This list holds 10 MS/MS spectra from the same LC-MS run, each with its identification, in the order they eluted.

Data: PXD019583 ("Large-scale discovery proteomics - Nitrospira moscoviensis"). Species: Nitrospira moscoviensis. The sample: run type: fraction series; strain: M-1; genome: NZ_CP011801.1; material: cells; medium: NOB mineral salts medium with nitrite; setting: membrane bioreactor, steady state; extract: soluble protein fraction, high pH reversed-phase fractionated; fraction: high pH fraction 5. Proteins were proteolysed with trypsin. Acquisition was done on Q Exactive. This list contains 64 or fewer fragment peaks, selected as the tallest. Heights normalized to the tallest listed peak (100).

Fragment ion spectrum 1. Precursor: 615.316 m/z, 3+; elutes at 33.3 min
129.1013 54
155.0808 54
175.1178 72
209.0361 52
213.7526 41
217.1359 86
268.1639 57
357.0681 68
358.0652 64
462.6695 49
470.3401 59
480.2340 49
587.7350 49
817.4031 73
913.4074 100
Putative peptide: LPGLAITHQTGEADHQR, high
Mods: none
Source protein: UDP-N-acetylglucosamine--N-acetylmuramyl-(pentapeptide) pyrophosphoryl-undecaprenol N-acetylglucosamine transferase (murG, A0A0K2G7X5)
Interpreted peaks:
129.1013 54 ?
155.0808 54 ?
175.1178 72 y1
209.0361 52 ?
213.7526 41 ?
217.1359 86 ?
268.1639 57 b3
357.0681 68 ?
358.0652 64 ?
462.6695 49 ?
470.3401 59 ?
480.2340 49 ?
587.7350 49 ?
817.4031 73 y15++
913.4074 100 y8

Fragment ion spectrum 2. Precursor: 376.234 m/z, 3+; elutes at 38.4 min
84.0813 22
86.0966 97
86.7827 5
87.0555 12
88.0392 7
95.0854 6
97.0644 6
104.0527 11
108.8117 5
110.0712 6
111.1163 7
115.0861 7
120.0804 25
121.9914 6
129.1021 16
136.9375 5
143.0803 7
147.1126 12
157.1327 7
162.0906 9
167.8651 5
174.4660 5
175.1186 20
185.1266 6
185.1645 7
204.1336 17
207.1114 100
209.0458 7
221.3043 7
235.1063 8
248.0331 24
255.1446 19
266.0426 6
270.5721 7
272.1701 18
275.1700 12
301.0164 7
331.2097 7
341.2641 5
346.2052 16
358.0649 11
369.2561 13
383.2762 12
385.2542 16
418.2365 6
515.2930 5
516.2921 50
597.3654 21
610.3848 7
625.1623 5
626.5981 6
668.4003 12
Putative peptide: RVILDAIAAGK, very high
Mods: none
Source protein: Homoserine dehydrogenase (hom, A0A0K2GJN8)
Interpreted peaks:
84.0813 22 imm K-NH3
86.0966 97 imm L/I
86.7827 5 ?
87.0555 12 ?
88.0392 7 imm D
95.0854 6 ?
97.0644 6 ?
104.0527 11 ?
108.8117 5 ?
110.0712 6 ?
111.1163 7 ?
115.0861 7 ?
120.0804 25 b2-NH3++
121.9914 6 ?
129.1021 16 y1-H2O
136.9375 5 ?
143.0803 7 ?
147.1126 12 y1
157.1327 7 ?
162.0906 9 ?
167.8651 5 ?
174.4660 5 ?
175.1186 20 ?
185.1266 6 ?
185.1645 7 ?
204.1336 17 y2
207.1114 100 ?
209.0458 7 ?
221.3043 7 ?
235.1063 8 ?
248.0331 24 ?
255.1446 19 ?
266.0426 6 ?
270.5721 7 ?
272.1701 18 ?
275.1700 12 y3
301.0164 7 ?
331.2097 7 ?
341.2641 5 a3
346.2052 16 y4
358.0649 11 ?
369.2561 13 b3
383.2762 12 ?
385.2542 16 ?
418.2365 6 ?
515.2930 5 ?
516.2921 50 ?
597.3654 21 b5
610.3848 7 ?
625.1623 5 ?
626.5981 6 ?
668.4003 12 b6

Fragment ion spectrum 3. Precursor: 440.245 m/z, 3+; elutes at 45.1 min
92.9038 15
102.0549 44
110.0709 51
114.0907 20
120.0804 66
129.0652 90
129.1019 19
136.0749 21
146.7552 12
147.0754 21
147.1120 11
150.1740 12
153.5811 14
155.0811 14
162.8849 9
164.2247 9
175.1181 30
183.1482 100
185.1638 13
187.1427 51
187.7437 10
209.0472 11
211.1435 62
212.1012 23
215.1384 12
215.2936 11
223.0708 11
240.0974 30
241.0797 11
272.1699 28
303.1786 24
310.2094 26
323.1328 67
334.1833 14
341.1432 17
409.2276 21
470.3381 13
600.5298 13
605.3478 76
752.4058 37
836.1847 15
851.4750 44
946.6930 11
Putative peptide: EQPIVFPVHPR, very high
Mods: none
Source protein: UDP-N-acetylglucosamine 2-epimerase-like protein (NITMOv2_3399, A0A0K2GFR0)
Interpreted peaks:
92.9038 15 ?
102.0549 44 a1
110.0709 51 imm H
114.0907 20 ?
120.0804 66 imm F
129.0652 90 ?
129.1019 19 ?
136.0749 21 ?
146.7552 12 ?
147.0754 21 ?
147.1120 11 ?
150.1740 12 ?
153.5811 14 ?
155.0811 14 ?
162.8849 9 ?
164.2247 9 ?
175.1181 30 y1
183.1482 100 ?
185.1638 13 ?
187.1427 51 ?
187.7437 10 ?
209.0472 11 ?
211.1435 62 ?
212.1012 23 ?
215.1384 12 ?
215.2936 11 ?
223.0708 11 ?
240.0974 30 b2-H2O
241.0797 11 b2-NH3
272.1699 28 y2
303.1786 24 y5++
310.2094 26 int(PIV)
323.1328 67 ?
334.1833 14 int(PVH)
341.1432 17 ?
409.2276 21 y3
470.3381 13 ?
600.5298 13 ?
605.3478 76 y5
752.4058 37 y6
836.1847 15 ?
851.4750 44 y7
946.6930 11 ?

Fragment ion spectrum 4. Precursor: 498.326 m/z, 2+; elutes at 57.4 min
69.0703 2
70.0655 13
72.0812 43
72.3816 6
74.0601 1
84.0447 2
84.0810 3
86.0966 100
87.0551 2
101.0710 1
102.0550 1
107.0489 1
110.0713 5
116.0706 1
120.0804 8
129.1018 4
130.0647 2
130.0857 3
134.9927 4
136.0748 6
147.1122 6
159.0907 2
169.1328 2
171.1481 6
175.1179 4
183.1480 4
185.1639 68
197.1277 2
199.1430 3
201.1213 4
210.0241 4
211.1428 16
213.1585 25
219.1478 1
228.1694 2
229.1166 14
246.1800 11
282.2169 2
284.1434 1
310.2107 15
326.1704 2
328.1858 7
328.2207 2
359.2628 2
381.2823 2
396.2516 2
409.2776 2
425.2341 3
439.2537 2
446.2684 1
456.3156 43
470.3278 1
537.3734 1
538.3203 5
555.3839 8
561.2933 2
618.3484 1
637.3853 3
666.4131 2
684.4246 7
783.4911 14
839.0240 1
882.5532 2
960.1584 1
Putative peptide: IVVEVPLVK, very high
Mods: none
Source protein: Putative Histidine kinase with N-terminal NAD-binding region (NITMOv2_0123, A0A0K2G6J5)
Interpreted peaks:
69.0703 2 ?
70.0655 13 imm P
72.0812 43 imm V
72.3816 6 ?
74.0601 1 ?
84.0447 2 imm E-H2O
84.0810 3 imm K-NH3
86.0966 100 imm L/I
87.0551 2 ?
101.0710 1 ?
102.0550 1 imm E
107.0489 1 ?
110.0713 5 ?
116.0706 1 ?
120.0804 8 ?
129.1018 4 y1-H2O
130.0647 2 ?
130.0857 3 y1-NH3
134.9927 4 ?
136.0748 6 ?
147.1122 6 y1
159.0907 2 ?
169.1328 2 int(VP-CO)
171.1481 6 int(VV-CO)
175.1179 4 ?
183.1480 4 int(PL-CO)
185.1639 68 a2
197.1277 2 int(VP)
199.1430 3 int(VV)
201.1213 4 int(VE-CO)
210.0241 4 ?
211.1428 16 int(PL)
213.1585 25 b2
219.1478 1 ?
228.1694 2 y2-H2O
229.1166 14 int(VE)
246.1800 11 y2
282.2169 2 ?
284.1434 1 ?
310.2107 15 int(VPL)
326.1704 2 int(EVP)
328.1858 7 int(VVE)
328.2207 2 ?
359.2628 2 y3
381.2823 2 ?
396.2516 2 ?
409.2776 2 int(VPLV)
425.2341 3 int(VEVP)
439.2537 2 int(EVPL)
446.2684 1 ?
456.3156 43 y4
470.3278 1 ?
537.3734 1 ?
538.3203 5 ?
555.3839 8 y5
561.2933 2 ?
618.3484 1 ?
637.3853 3 b6
666.4131 2 y6-H2O
684.4246 7 y6
783.4911 14 y7
839.0240 1 ?
882.5532 2 y8
960.1584 1 ?

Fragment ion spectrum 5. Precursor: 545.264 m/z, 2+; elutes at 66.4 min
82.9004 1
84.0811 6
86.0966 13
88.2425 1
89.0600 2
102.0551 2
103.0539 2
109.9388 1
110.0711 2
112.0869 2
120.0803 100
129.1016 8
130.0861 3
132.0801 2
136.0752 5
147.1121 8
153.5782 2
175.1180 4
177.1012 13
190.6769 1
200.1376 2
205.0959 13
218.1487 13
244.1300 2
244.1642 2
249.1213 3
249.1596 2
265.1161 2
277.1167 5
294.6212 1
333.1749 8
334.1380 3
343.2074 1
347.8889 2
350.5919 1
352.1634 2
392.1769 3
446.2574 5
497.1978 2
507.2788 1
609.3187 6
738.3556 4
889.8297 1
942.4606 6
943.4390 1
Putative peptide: FGFEYLDAK, very high
Mods: none
Source protein: Putative NADH-quinone oxidoreductase, subunit G (NITMOv2_0163, A0A0K2G6N0)
Interpreted peaks:
82.9004 1 ?
84.0811 6 imm K-NH3
86.0966 13 imm L/I
88.2425 1 ?
89.0600 2 ?
102.0551 2 imm E
103.0539 2 ?
109.9388 1 ?
110.0711 2 ?
112.0869 2 ?
120.0803 100 imm F
129.1016 8 y1-H2O
130.0861 3 y1-NH3
132.0801 2 ?
136.0752 5 imm Y
147.1121 8 y1
153.5782 2 ?
175.1180 4 ?
177.1012 13 a2
190.6769 1 ?
200.1376 2 y2-H2O
205.0959 13 b2
218.1487 13 y2
244.1300 2 ?
244.1642 2 ?
249.1213 3 int(FE-CO)
249.1596 2 ?
265.1161 2 ?
277.1167 5 int(FE)
294.6212 1 ?
333.1749 8 y3
334.1380 3 int(GFE)
343.2074 1 ?
347.8889 2 ?
350.5919 1 ?
352.1634 2 b3
392.1769 3 int(YLD)
446.2574 5 y4
497.1978 2 int(GFEY)
507.2788 1 ?
609.3187 6 y5
738.3556 4 y6
889.8297 1 ?
942.4606 6 ?
943.4390 1 ?

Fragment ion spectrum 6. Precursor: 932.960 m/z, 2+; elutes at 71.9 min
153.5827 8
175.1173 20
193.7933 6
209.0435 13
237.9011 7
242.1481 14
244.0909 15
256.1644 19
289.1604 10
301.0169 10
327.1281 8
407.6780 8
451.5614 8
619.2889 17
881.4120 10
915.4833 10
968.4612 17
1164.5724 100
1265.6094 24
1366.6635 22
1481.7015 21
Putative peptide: AALQDTTPVSYVGSWNR, very high
Mods: none
Source protein: Ferrochelatase (hemH, A0A0K2GAC0)
Interpreted peaks:
153.5827 8 ?
175.1173 20 y1
193.7933 6 ?
209.0435 13 ?
237.9011 7 ?
242.1481 14 int(LQ)
244.0909 15 int(QD)
256.1644 19 b3
289.1604 10 y2
301.0169 10 ?
327.1281 8 ?
407.6780 8 ?
451.5614 8 ?
619.2889 17 y5
881.4120 10 y7
915.4833 10 ?
968.4612 17 y8
1164.5724 100 y10
1265.6094 24 y11
1366.6635 22 y12
1481.7015 21 y13

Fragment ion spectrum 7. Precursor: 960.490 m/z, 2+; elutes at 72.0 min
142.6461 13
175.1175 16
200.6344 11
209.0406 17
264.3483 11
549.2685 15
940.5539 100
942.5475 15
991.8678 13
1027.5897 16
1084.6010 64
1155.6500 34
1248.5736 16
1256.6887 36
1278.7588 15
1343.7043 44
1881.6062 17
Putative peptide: ALGDGYSTAGSPGTGLGAVLR, high
Mods: none
Source protein: Putative anti-sigma regulatory factor, serine/threonine protein kinase (NITMOv2_2684, A0A0K2GDR4)
Interpreted peaks:
142.6461 13 ?
175.1175 16 y1
200.6344 11 ?
209.0406 17 ?
264.3483 11 ?
549.2685 15 ?
940.5539 100 y10
942.5475 15 ?
991.8678 13 ?
1027.5897 16 y11
1084.6010 64 y12
1155.6500 34 y13
1248.5736 16 ?
1256.6887 36 y14
1278.7588 15 ?
1343.7043 44 y15
1881.6062 17 ?

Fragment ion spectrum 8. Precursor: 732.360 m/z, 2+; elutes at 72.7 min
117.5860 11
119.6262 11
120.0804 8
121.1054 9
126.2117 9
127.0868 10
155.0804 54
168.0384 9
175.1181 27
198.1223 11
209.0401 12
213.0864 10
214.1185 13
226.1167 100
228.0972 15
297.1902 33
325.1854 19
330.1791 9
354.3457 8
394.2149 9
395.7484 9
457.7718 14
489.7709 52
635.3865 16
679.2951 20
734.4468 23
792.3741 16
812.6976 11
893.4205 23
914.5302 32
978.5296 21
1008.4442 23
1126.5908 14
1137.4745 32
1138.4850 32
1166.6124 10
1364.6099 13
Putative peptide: DGTPDPM(ox)VFTLVR, high
Mods: oxidation on M7
Source protein: Carboxy-terminal-processing protease (ctpA, A0A0K2GG72)
Interpreted peaks:
117.5860 11 ?
119.6262 11 ?
120.0804 8 imm F
121.1054 9 ?
126.2117 9 ?
127.0868 10 ?
155.0804 54 ?
168.0384 9 ?
175.1181 27 y1
198.1223 11 ?
209.0401 12 ?
213.0864 10 ?
214.1185 13 ?
226.1167 100 ?
228.0972 15 ?
297.1902 33 ?
325.1854 19 ?
330.1791 9 ?
354.3457 8 ?
394.2149 9 ?
395.7484 9 ?
457.7718 14 y8-CH4SO++
489.7709 52 y8++
635.3865 16 y5
679.2951 20 ?
734.4468 23 y6
792.3741 16 ?
812.6976 11 ?
893.4205 23 ?
914.5302 32 ?
978.5296 21 y8
1008.4442 23 ?
1126.5908 14 ?
1137.4745 32 ?
1138.4850 32 ?
1166.6124 10 ?
1364.6099 13 ?

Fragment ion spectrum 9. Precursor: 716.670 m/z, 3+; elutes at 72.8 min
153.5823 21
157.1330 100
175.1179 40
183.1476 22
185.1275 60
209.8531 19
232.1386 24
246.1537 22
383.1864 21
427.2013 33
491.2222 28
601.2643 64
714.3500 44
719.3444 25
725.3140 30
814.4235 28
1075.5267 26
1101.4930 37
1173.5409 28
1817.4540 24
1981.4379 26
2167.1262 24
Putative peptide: ALEEGLESFAGC(cam)AVISSHDR, high
Mods: carbamidomethylation on C12
Source protein: Energy-dependent translational throttle protein EttA (yjjK, A0A0K2GK24)
Interpreted peaks:
153.5823 21 ?
157.1330 100 a2
175.1179 40 y1
183.1476 22 ?
185.1275 60 b2
209.8531 19 ?
232.1386 24 ?
246.1537 22 ?
383.1864 21 ?
427.2013 33 y3
491.2222 28 ?
601.2643 64 y5
714.3500 44 y6
719.3444 25 ?
725.3140 30 ?
814.4235 28 ?
1075.5267 26 ?
1101.4930 37 y10
1173.5409 28 ?
1817.4540 24 ?
1981.4379 26 ?
2167.1262 24 ?

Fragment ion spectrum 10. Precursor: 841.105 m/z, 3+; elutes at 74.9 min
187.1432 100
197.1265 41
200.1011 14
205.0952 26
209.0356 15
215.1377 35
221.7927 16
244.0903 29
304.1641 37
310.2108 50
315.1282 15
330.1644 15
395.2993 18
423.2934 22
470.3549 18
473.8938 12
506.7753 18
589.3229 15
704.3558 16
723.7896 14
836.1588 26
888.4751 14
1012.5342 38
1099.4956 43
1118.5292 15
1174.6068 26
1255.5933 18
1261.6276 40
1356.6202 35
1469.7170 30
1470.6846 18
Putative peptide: TLDQATPVIILTGVGTEEHEAQAK, high
Mods: none
Source protein: Putative transcriptional regulator ycf27 (NITMOv2_0301, A0A0K2G794)
Interpreted peaks:
187.1432 100 a2
197.1265 41 b2-H2O
200.1011 14 ?
205.0952 26 ?
209.0356 15 ?
215.1377 35 b2
221.7927 16 ?
244.0903 29 ?
304.1641 37 ?
310.2108 50 int(PVI)
315.1282 15 int(DQA)
330.1644 15 b3
395.2993 18 ?
423.2934 22 int(PVII)
470.3549 18 ?
473.8938 12 ?
506.7753 18 ?
589.3229 15 ?
704.3558 16 ?
723.7896 14 ?
836.1588 26 ?
888.4751 14 ?
1012.5342 38 ?
1099.4956 43 y10
1118.5292 15 ?
1174.6068 26 ?
1255.5933 18 y12
1261.6276 40 ?
1356.6202 35 y13
1469.7170 30 y14
1470.6846 18 ?